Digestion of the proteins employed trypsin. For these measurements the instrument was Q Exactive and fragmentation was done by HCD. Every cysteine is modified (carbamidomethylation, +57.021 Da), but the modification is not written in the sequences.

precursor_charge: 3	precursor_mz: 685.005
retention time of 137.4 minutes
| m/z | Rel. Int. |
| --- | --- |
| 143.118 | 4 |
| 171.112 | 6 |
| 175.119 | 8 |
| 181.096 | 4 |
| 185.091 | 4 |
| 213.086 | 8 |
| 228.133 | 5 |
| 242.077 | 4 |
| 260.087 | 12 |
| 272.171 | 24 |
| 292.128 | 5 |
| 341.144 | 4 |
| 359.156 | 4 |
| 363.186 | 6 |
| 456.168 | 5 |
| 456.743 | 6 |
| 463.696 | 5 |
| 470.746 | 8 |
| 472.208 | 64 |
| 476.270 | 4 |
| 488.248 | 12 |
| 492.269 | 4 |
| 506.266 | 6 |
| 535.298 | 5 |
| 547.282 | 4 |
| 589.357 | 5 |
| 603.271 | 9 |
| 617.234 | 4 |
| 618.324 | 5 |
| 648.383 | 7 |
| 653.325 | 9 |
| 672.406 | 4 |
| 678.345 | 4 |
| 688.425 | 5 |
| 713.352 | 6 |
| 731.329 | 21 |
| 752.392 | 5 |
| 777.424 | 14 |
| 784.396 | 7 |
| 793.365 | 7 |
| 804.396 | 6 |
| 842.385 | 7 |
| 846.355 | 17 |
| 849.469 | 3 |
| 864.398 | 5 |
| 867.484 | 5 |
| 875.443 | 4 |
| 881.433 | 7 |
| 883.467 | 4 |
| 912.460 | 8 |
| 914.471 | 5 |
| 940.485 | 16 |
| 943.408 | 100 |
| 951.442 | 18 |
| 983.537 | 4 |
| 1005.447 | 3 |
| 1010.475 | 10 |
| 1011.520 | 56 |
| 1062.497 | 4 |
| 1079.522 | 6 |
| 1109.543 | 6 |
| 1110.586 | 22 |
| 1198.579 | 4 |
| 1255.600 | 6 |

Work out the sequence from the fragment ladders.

A precursor at m/z 685.005 with charge 3+ means a neutral mass of 2051.993 Da.

y series, read from the C-terminus, starting from water plus a proton (19.018):
y1 175.119: +156.101 = R
y2 272.171: +97.052 = P
y4 488.248: +216.077 = possibly D + T, or E + S
y5 603.271: +115.023 = D
y6 731.329: +128.058 = Q
y7 846.355: +115.026 = D
y8 943.408: +97.053 = P
Spacing between the final y ion and MH+: 1109.59 = an unassigned stretch

b series (read from the N-terminus; start 1.007, a proton):
b2 228.133: +227.126 = possibly A + R, or L/I + N, or Q + V
b? 535.298: +307.165 = an unassigned stretch
b? 648.383: +113.085 = L/I
b? 777.424: +129.041 = E
b? 940.485: +163.061 = Y
b? 1011.520: +71.035 = A
b? 1110.586: +99.066 = V

Result: [227.126][307.165]LEYAVPDQD[216.077]PR, incomplete where a mass is shown. Any L could be I.

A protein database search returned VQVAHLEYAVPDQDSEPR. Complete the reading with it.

227.126 = VQ (calculated 227.127)
307.165 = VAH (calculated 307.164)
216.077 = SE (calculated 216.075)
Calculated mass 2051.991 Da; observed 2051.993 Da.

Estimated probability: 99%
Annotated peaks: y1 175.119, y2 272.171, y4 488.248, y5 603.271, y6 731.329, y7 846.355, y8 943.408, y8^2 472.208, b2 228.133, b5 535.298, b6 648.383, b7 777.424, b8 940.485, b8^2 470.746, b9 1011.520, b9^2 506.266, b10 1110.586, y8-NH3^2 463.696, b10-NH3^2 547.282, b12-NH3^2 653.325, int(VA-CO) 143.118, int(VA) 171.112, int(PD-CO) 185.091, int(PD) 213.086, int(PDQ) 341.144, int(PDQD) 456.168